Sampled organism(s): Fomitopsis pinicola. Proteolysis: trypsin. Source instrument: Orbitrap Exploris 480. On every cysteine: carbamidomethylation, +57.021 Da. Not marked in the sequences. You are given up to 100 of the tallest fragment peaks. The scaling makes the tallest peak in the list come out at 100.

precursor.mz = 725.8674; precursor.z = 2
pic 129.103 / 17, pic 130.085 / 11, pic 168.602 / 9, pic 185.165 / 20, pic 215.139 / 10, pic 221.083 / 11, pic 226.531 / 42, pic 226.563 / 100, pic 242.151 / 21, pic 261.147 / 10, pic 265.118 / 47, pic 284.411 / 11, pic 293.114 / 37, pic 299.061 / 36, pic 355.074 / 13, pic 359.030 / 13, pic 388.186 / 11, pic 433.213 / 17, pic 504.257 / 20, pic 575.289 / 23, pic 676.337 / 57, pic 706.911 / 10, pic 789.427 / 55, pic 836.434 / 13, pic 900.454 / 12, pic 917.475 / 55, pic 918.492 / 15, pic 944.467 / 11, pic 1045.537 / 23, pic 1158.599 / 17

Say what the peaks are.
433.21 [y(4)], 504.26 [y(5)], 575.29 [y(6)], 676.34 [y(7)], 789.43 [y(8)], 917.48 [y(9)], 1045.54 [y(10)], 293.11 [b(2)], 900.45 [y(9)-17], 388.19 [b(3)-18], 265.12 [a(2)], 215.14 [internal-LT], 242.15 [internal-LQ]

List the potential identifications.
EYLQQLTAASNGR
Match confidence: almost certain, 99%

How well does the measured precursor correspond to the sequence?
Calculated m/z 725.8679 implies an error of -0.7 ppm.